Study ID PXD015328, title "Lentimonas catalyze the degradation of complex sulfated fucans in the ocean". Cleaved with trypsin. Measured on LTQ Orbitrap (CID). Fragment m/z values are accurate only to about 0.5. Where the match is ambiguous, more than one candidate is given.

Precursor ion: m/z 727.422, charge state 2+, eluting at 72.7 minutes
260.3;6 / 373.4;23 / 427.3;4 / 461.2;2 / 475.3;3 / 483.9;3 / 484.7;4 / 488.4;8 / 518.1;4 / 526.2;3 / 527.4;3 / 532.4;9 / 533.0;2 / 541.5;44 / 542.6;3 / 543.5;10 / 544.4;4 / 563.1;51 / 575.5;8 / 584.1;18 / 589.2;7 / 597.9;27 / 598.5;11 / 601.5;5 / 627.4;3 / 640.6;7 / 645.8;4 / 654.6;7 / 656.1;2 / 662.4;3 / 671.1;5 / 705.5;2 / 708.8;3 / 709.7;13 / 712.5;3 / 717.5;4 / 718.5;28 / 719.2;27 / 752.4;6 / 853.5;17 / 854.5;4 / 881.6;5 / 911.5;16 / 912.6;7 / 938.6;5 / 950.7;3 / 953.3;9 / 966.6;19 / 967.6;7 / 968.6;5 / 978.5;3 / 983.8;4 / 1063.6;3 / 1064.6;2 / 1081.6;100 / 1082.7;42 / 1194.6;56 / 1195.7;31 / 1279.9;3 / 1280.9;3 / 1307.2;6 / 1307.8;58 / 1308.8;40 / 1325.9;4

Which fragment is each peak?
y2 (260.3) | y3 (373.4) | y4 (488.4) | y5 (601.5) | y8 (911.5) | y10²⁺ (563.1) | y11²⁺ (627.4) | y12²⁺ (671.1) | b5 (543.5) | b8 (853.5) | b9 (966.6) | b10 (1081.6) | b10²⁺ (541.5) | b11 (1194.6) | b11²⁺ (597.9) | b12 (1307.8) | b10-H2O (1063.6) | b10-H2O²⁺ (532.4) | a9 (938.6) | precursor-H2O²⁺ (718.5) | b5 M+1 (544.4) | b8 M+1 (854.5) | y8 M+1 (912.6) | b9 M+1 (967.6) | b10 M+1 (1082.7) | b11 M+1 (1195.7) | b12 M+1 (1308.8)

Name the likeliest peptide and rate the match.
LSEGRPNVIDLIK
Conf.: 98%

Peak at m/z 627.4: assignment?
The identity of the m/z 627.4 peak is y11²⁺: the last 11 residues (EGRPNVIDLIK), charge 2+.